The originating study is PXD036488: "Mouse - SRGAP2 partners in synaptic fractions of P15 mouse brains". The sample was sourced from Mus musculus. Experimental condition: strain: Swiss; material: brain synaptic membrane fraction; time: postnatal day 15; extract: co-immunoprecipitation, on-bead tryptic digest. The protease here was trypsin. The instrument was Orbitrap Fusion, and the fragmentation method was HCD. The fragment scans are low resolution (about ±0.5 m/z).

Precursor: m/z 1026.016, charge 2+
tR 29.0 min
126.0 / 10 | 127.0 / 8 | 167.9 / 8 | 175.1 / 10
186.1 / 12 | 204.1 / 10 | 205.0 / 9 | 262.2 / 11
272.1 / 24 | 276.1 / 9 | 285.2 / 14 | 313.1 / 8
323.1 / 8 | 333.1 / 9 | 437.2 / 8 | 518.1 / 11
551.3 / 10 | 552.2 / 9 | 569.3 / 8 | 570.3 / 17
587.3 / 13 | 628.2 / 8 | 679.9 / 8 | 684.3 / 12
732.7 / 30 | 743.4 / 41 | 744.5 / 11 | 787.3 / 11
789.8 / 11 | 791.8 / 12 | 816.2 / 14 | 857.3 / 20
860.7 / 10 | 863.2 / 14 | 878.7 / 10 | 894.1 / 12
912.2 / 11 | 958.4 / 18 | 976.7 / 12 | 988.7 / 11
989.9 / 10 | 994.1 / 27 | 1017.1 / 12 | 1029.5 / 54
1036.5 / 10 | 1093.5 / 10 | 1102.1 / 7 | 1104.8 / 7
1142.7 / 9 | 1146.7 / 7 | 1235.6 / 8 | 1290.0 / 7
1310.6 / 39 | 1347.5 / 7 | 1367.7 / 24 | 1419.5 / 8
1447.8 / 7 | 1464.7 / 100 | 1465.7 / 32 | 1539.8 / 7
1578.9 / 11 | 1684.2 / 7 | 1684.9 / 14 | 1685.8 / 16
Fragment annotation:
m/z 175.1: y1 +R
m/z 262.2: y2 +S
m/z 333.1: y3 +A
m/z 518.1: y5 +NA
m/z 743.4: y7 +PQ
m/z 857.3: y8 +N
m/z 958.4: y9 +T
m/z 1029.5: y10 +A
m/z 1142.7: y11 +L
m/z 1310.6: y13 +PA
m/z 1367.7: y14 +G
m/z 1464.7: y15 +P
m/z 732.7: y15++
m/z 1578.9: y16 +N
m/z 789.8: y16++
m/z 285.2: b3 +IGN
m/z 587.3: b6 +STN
m/z 684.3: b7 +P
m/z 1093.5: b12
m/z 628.2: y6-H2O
m/z 1447.8: y15-NH3
m/z 569.3: b6-H2O
m/z 570.3: b6-NH3
m/z 1017.1: parent-H2O++
m/z 744.5: y7 isotope
m/z 1465.7: y15 isotope
Call: IGNSTNPGPALATNPQNAASR 99%
Modifications: none
Chemical formula: C84H139N29O31
Share of listed intensity explained: 57%
Cleavages seen: 14 of 20
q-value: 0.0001
Taxon: Mus musculus
Neutral mass: 2050.017 Da
Order not shown by the fragments: I1-N3, S4-T5, P9-A10, P15-Q16, N17-A18